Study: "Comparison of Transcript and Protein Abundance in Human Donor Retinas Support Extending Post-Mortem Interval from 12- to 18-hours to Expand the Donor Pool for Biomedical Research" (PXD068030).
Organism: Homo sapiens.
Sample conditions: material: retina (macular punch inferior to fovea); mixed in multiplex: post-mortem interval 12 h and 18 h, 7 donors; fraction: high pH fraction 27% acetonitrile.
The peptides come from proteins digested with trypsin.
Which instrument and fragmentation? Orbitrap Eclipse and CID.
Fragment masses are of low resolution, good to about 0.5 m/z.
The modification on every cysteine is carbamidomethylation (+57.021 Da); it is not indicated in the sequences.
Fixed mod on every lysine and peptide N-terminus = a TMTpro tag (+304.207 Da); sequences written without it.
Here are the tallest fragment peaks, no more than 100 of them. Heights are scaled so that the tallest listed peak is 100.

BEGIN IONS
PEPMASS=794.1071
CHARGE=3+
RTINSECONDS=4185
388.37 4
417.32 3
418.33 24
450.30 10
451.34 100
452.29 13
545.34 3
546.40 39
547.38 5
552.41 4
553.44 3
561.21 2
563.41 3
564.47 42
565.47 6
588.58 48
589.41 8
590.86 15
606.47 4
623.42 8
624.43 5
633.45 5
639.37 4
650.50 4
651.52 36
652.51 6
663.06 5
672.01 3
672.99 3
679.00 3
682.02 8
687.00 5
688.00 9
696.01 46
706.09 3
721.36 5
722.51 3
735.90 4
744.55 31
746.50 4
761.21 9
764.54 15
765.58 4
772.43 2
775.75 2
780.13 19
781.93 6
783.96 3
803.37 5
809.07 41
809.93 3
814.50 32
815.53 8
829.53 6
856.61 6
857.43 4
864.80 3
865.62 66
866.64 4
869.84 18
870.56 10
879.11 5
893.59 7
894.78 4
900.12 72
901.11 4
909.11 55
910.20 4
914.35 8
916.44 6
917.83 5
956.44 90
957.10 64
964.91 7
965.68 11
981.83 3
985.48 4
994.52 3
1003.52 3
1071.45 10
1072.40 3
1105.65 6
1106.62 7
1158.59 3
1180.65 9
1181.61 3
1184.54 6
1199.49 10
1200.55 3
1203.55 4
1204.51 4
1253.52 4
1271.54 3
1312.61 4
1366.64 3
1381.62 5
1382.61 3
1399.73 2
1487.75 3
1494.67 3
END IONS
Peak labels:
ion	m/z
y1	451.34
b15-H2O(2+)	956.44
b14-H2O(2+)	900.12
b13(2+)	865.62
b14(2+)	909.11
y2	564.47
b12(2+)	809.07
b2	546.40
y3	651.52
b5	814.50
b11(2+)	744.55
b1	418.33
y13(2+)	869.84
y4	764.54
y1 iso1	452.29
b15(2+)	965.68
b10(2+)	688.00
b5 iso1	815.53
y2 iso1	565.47
y3 iso1	652.51
y3-H2O	633.45
y4 iso1	765.58
y4-H2O	746.50
b8	1158.59
y11(2+)	783.96
b11	1487.75
Interpretation: IQPGNPSCTDLELSLK
ID confidence: high
Modifications: only the fixed ones; Molecular formula: C91[13C]14H176N22[15N]4O33S; Cleavages seen: 11 of 15; Neutral mass: 2379.299 Da; Order not shown by the fragments: G4-N5, P6-C8, T9-D10